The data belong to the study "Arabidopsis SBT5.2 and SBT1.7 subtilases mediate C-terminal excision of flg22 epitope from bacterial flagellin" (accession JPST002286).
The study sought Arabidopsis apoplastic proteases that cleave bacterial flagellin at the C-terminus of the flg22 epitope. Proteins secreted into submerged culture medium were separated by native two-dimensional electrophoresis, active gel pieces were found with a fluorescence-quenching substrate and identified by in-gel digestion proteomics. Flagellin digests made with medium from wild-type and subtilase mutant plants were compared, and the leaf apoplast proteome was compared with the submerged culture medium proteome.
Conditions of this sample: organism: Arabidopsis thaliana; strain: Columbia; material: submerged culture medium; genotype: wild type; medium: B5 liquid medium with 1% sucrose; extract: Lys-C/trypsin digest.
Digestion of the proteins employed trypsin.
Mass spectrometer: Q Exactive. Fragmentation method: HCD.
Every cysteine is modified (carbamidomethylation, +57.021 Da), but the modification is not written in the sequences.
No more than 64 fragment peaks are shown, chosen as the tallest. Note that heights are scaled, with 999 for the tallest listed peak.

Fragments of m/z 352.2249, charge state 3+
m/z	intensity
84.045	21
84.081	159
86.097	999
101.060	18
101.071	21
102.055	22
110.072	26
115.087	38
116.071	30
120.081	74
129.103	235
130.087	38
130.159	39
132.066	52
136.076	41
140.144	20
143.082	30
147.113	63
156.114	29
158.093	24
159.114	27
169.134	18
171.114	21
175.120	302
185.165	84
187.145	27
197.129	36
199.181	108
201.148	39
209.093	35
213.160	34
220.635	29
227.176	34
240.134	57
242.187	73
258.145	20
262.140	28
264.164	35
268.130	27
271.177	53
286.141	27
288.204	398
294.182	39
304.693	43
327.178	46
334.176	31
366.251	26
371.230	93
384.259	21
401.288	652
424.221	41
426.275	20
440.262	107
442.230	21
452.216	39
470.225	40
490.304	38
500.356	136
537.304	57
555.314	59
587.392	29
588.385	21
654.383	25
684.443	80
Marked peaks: y1 +R (175.12); y2 +L (288.20); y3 +L (401.29); y3++ (201.15); y4 +V (500.36); y5 +S (587.39); y6 +P (684.44); b2 +LK (242.19); b3 +E (371.23); b5 +PS (555.31); b6 +V (654.38); y1-NH3 (158.09); y2-NH3 (271.18); y3-NH3 (384.26); b5-H2O (537.30); int(VL-CO) (185.17); int(LL-CO) (199.18); int(VL) (213.16); int(LL) (227.18); int(KE-H2O) (240.13); int(KE) (258.15); int(KEPS) (442.23); immonium E-H2O (84.05); immonium K-NH3 (84.08); immonium L/I (86.10); immonium E (102.06)
Proposed peptides:
1) LKEPSVLLR: secure
Mods: none; Theoretical neutral mass: 1053.6546 Da; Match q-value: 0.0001; Neutral mass: 1053.653 Da; Order taken from the database: L1-K2